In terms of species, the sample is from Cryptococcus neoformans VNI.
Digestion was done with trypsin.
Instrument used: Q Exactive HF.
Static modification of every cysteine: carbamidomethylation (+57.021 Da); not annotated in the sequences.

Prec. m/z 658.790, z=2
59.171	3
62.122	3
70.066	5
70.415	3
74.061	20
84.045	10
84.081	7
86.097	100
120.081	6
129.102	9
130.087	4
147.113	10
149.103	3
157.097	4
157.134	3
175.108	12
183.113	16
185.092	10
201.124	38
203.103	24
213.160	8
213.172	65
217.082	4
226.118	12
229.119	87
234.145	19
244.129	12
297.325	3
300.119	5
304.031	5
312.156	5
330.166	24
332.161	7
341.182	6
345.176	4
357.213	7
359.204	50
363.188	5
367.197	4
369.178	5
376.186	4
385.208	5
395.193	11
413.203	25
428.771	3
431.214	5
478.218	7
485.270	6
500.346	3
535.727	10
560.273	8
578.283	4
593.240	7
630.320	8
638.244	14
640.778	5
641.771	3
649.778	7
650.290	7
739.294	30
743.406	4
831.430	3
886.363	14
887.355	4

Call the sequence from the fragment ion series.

Precursor: m/z 658.790; charge: 2+; neutral mass: 1315.565 Da.

y ions: C-terminus first, starting mass water plus a proton (19.018):
y1 147.113: +128.095 = K
y2 234.145: +87.032 = S
y3 363.188: +129.043 = E
y4 478.218: +115.030 = D
y5 638.244: +160.026 = C(+57.02)
y6 739.294: +101.050 = T
y7 886.363: +147.069 = F
Last y ion to MH+: 430.21 = an open gap

b ions read from the N-terminal end; the starting point is a proton (1.007):
b2 229.119: +228.112 = perhaps D + L/I, or E + V, or M + P (order unknown)
b3 330.166: +101.047 = T
b4 431.214: +101.048 = T
b5 578.283: +147.069 = F

Combined: [228.112 Da]TTFTCDESK. These steps give only the mass of each gap.

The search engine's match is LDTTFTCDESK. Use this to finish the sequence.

Gap 228.112 -> LD (228.111)
Its calculated mass is 1315.560 Da, and the precursor gives 1315.565.

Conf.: firm
Identified fragments:
immonium T 74.061
immonium E-H2O 84.045
immonium K-NH3 84.081
immonium L/I 86.097
immonium F 120.081
y1-H2O 129.102
y1-NH3 130.087
y1 147.113
int(TT-CO) 175.108
int(TT-H2O) 185.092
a2 201.124
int(TT) 203.103
int(DT) 217.082
b2 229.119
y2 234.145
b3-H2O 312.156
b3 330.166
y3-H2O 345.176
y3 363.188
b4-H2O 413.203
b4 431.214
y4 478.218
y9-H2O^2+ 535.727
b5-H2O 560.273
b5 578.283
y10-H2O^2+ 593.240
y5 638.244
p-H2O^2+ 649.778
y6 739.294
y7 886.363
Looks chimeric with: DKLQSLGVDPSR/2 at m/z 657.85, with b2 244.129, b3 357.213, y3 359.204, b4 485.270, y6 630.320, y7 743.406